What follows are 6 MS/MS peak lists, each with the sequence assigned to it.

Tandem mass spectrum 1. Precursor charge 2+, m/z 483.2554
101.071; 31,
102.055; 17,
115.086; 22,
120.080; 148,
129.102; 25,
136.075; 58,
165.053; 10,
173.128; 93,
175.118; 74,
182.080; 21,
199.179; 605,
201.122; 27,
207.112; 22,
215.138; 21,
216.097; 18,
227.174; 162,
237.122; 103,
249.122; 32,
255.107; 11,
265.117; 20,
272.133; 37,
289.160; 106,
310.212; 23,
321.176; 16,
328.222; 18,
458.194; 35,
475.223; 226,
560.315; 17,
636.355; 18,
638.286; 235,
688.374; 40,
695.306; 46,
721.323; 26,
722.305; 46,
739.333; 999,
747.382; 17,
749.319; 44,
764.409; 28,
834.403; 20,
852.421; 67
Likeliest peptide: LITYGENR (0.99)
Cleavages seen: 6 of 7; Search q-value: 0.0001; Residues the ladder does not order: G5-E6
Annotated peaks:
imm(E) 102.055
imm(Y) 136.075
y1 175.118
a2 199.179
internal IT 215.138
b2 227.174
internal TY-CO 237.122
internal TY 265.117
y2-NH3 272.133
y2 289.160
b3-H2O 310.212
b3 328.222
y4-NH3 458.194
y4 475.223
y5 638.286
y6-H2O 721.323
y6-NH3 722.305
y6 739.333
y7-H2O 834.403
y7 852.421

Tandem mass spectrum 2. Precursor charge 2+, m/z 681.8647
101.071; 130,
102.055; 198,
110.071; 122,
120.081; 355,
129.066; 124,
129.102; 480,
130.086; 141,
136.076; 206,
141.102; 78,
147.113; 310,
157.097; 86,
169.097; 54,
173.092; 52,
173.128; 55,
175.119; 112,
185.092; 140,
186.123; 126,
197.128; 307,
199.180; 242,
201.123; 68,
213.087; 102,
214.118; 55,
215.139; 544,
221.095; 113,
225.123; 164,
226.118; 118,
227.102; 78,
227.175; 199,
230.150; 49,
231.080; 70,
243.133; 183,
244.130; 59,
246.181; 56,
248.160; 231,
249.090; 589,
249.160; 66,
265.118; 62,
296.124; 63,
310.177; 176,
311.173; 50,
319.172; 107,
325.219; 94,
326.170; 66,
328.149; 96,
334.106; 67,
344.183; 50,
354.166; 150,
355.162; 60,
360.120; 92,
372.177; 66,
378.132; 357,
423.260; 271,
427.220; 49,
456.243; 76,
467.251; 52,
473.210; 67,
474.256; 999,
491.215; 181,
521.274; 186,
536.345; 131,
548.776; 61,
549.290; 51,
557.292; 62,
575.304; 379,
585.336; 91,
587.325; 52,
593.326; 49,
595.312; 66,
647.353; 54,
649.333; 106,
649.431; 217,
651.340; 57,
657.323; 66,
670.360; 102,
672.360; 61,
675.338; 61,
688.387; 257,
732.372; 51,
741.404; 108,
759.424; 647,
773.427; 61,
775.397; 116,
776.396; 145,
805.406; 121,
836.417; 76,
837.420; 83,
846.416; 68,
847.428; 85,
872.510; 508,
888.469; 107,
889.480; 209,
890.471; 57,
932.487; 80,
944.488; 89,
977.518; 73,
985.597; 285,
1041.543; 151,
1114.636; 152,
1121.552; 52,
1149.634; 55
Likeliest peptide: M[+15.9949]TELLALTPETK (0.99)
Cleavages seen: 9 of 11; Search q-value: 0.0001; Residues the ladder does not order: M1-T2, P9-E10
Annotated peaks:
imm(E) 102.055
y1-H2O 129.102
y1-NH3 130.086
y1 147.113
b2-CH4SO 185.092
internal LT-H2O 197.128
internal LL-CO 199.180
internal LT 215.139
a2 221.095
internal EL-H2O 225.123
internal PE 227.102
internal LL 227.175
y2-H2O 230.150
b2-H2O 231.080
internal EL 243.133
y2 248.160
b2 249.090
internal TEL-H2O 326.170
internal TPE 328.149
internal TEL 344.183
b3-H2O 360.120
b3 378.132
b4-CH4SO 427.220
y4-H2O 456.243
b4-H2O 473.210
y4 474.256
b4 491.215
y5-H2O 557.292
y5 575.304
b6-H2O 657.323
b6 675.338
y6 688.387
y7 759.424
y8 872.510
y9 985.597
y10 1114.636

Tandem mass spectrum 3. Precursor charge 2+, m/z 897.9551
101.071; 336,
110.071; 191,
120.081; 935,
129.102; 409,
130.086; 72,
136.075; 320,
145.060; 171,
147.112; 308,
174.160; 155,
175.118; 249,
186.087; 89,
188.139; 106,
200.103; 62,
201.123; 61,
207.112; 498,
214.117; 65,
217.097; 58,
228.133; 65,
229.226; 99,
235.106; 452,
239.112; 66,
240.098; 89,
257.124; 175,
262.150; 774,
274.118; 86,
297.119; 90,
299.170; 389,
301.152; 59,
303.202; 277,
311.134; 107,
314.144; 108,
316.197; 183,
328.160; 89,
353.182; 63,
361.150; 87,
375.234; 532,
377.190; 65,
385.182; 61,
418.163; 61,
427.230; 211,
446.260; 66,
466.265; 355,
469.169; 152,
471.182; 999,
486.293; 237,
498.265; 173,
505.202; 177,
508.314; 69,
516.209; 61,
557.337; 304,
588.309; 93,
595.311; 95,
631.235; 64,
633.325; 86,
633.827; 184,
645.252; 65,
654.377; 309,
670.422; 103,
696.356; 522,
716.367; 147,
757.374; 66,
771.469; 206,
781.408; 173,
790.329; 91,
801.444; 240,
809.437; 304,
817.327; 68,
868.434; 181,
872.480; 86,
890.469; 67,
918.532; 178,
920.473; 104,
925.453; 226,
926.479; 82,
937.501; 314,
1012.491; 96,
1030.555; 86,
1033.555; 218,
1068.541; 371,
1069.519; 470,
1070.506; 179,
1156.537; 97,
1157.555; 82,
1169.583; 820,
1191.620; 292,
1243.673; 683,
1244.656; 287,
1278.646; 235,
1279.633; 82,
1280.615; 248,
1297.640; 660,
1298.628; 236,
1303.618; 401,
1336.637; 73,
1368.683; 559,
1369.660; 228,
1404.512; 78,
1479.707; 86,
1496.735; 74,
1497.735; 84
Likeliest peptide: LGQQAQTMQITEYGVK (0.99)
Cleavages seen: 12 of 15; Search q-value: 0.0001; Residues the ladder does not order: L1-Q3, G14-V15
Annotated peaks:
imm(Q) 101.071
y1-H2O 129.102
y1-NH3 130.086
imm(Y) 136.075
y1 147.112
b3 299.170
internal AQT 301.152
y3 303.202
internal GQQ 314.144
internal QQA 328.160
internal QTM 361.150
internal GQQA 385.182
b4 427.230
y4 466.265
b5 498.265
y5 595.311
y6 696.356
y7 809.437
y8-NH3 920.473
y8 937.501
y9 1068.541
y10 1169.583
y11-H2O 1279.633
y11-NH3 1280.615
y11 1297.640
y12 1368.683
y13-NH3 1479.707
y13 1496.735
y13 13C 1497.735

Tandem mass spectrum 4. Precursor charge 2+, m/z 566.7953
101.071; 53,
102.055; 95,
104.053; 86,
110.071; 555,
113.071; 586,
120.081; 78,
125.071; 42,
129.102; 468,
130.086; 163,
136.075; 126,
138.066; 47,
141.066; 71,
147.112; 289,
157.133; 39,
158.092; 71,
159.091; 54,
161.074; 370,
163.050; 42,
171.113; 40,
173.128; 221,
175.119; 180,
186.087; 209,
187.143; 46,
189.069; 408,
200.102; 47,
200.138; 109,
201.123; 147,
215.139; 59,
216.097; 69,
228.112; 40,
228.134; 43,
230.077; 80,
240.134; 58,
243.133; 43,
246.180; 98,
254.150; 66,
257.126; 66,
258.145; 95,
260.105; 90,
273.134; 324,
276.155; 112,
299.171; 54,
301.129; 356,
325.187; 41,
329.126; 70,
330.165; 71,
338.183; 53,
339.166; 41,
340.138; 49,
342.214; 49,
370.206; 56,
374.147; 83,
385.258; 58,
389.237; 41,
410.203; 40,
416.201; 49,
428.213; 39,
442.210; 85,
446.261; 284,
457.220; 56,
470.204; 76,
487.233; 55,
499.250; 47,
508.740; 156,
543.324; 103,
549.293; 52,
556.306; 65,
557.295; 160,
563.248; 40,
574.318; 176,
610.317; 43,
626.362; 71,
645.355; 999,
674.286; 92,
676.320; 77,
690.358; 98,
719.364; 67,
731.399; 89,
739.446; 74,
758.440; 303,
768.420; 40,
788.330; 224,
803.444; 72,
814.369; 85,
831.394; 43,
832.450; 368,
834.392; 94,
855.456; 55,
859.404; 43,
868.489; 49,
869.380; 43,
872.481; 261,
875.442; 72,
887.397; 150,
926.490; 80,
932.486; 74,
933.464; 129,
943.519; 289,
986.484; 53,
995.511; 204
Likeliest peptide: HYTSGQNVVK (0.90)
Cleavages seen: 7 of 9; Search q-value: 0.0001; Residues the ladder does not order: S4-Q6
Annotated peaks:
imm(Q) 101.071
imm(H) 110.071
y1-H2O 129.102
y1-NH3 130.086
imm(Y) 136.075
y1 147.112
y2 246.180
a2 273.134
b2 301.129
b6 674.286
y7 731.399
b7 788.330
y8 832.450
a8 859.404
b8-H2O 869.380
b8 887.397
y9 995.511
Likely also present: GMANIAQGLEK, charge 2, m/z 566.29; its peaks: b2 189.069, b3 260.105, y2 276.155, b4 374.147, y3 389.237, y4 446.261, b5 487.233, y5 574.318, y6 645.355, y7 758.440, y8 872.481, y9 943.519

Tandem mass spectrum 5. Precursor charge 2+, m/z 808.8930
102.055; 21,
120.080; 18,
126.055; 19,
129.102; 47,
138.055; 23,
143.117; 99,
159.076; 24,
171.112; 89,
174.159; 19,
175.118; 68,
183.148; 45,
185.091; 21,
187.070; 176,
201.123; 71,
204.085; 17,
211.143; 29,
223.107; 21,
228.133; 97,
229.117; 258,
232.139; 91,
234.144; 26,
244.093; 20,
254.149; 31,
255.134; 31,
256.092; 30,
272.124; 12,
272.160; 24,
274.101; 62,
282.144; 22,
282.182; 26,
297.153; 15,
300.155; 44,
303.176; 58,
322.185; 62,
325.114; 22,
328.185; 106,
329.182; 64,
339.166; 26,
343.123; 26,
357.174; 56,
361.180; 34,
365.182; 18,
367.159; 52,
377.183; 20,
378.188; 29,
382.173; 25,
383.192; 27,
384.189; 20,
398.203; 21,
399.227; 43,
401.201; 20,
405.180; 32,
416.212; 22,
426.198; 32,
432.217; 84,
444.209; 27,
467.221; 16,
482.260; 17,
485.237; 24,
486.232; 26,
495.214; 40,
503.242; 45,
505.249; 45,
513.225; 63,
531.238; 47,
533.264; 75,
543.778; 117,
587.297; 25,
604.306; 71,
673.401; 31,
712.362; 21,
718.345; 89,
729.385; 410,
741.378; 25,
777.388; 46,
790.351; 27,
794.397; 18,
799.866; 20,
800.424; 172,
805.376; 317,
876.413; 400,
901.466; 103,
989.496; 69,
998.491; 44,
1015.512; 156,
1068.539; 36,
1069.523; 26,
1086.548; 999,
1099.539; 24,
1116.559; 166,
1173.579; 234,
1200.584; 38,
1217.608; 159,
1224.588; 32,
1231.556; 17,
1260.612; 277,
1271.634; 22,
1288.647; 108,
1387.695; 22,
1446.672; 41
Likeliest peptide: GLGESSPIASNATAEGR (0.99)
Cleavages seen: 15 of 16; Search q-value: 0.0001; Residues the ladder does not order: G1-L2
Annotated peaks:
imm(E) 102.055
a2 143.117
internal AS 159.076
b2 171.112
y1 175.118
internal PI-CO 183.148
internal SP 185.091
internal GE 187.070
internal PI 211.143
b3 228.133
y2 232.139
internal IAS-H2O 254.149
internal GES-H2O 256.092
internal SSP 272.124
internal IAS 272.160
internal GES 274.101
internal LGE-H2O 282.144
internal PIA 282.182
internal LGE 300.155
a4 329.182
b4-H2O 339.166
b4 357.174
y3 361.180
a5 416.212
b5-H2O 426.198
y4 432.217
b5 444.209
a6 503.242
b6-H2O 513.225
b6 531.238
y5 533.264
y11++ 543.778
y12++ 587.297
y6 604.306
y7 718.345
b8 741.378
b9-H2O 794.397
y8 805.376
y9 876.413
y10 989.496
y11-H2O 1068.539
y11-NH3 1069.523
y11 1086.548
y12 1173.579
y13 1260.612
y15 1446.672

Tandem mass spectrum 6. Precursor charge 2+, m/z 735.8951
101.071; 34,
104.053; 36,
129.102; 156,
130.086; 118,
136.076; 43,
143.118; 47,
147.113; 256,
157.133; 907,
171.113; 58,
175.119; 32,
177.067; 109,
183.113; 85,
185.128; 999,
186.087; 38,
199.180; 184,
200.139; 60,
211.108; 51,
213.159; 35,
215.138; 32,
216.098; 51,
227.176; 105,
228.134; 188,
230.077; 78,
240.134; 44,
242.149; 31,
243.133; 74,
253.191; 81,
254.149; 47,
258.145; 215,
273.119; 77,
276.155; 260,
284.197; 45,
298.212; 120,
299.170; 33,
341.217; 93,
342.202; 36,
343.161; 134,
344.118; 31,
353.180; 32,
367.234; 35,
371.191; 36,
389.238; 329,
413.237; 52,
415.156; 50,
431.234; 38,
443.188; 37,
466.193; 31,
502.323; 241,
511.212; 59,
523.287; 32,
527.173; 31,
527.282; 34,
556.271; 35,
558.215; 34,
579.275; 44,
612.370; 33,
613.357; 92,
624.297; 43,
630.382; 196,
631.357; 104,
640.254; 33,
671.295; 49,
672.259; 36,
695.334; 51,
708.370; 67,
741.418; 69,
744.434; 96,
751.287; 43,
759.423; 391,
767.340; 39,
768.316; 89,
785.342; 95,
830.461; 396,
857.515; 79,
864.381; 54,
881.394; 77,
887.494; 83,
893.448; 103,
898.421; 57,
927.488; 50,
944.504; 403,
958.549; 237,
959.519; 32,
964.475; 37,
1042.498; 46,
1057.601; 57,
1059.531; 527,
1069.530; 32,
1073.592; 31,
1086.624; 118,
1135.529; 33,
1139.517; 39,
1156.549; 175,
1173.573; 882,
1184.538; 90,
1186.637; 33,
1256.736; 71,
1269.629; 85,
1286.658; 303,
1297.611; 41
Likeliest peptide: ALLNDNAEQLLEK (0.99)
Cleavages seen: 11 of 12; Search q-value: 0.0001; Residues the ladder does not order: A1-L2
Annotated peaks:
imm(Q) 101.071
y1-H2O 129.102
y1-NH3 130.086
y1 147.113
a2 157.133
b2 185.128
internal NA 186.087
internal LL-CO 199.180
internal LN-CO 200.139
internal LE-CO 215.138
internal LL 227.176
internal LN 228.134
internal ND 230.077
internal QL 242.149
internal LE 243.133
y2-H2O 258.145
y2 276.155
b3 298.212
internal LLN 341.217
internal LND 343.161
internal NDN 344.118
internal EQL-H2O 353.180
internal EQL 371.191
y3 389.238
internal NDNA 415.156
internal NAEQ 443.188
y4 502.323
b5 527.282
y5-H2O 612.370
y5-NH3 613.357
b6-NH3 624.297
y5 630.382
b7-NH3 695.334
y6-H2O 741.418
y6 759.423
y7 830.461
y8 944.504
y9-NH3 1042.498
y9 1059.531
y10-NH3 1156.549
y10 1173.573
y11-NH3 1269.629
y11 1286.658

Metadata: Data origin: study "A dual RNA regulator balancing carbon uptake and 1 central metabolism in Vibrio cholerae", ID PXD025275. In terms of species, the sample is from Vibrio cholerae O1 biovar El Tor str. N16961. Co-immunoprecipitation proteomics to identify proteins binding the small protein VcdP in Vibrio cholerae. Wild-type cells carrying an empty vector control or a SPA-tagged VcdP over-expression plasmid were pulled down with anti-FLAG antibody, in three replicates each. Sample conditions: material: cell lysate immunoprecipitate; genotype: wild type with empty vector control; treatment: anti-FLAG pull-down; medium: LB; time: mid-log phase. The protein sample was treated with trypsin for digestion. Precursors were fragmented using HCD; instrument: Q Exactive Plus.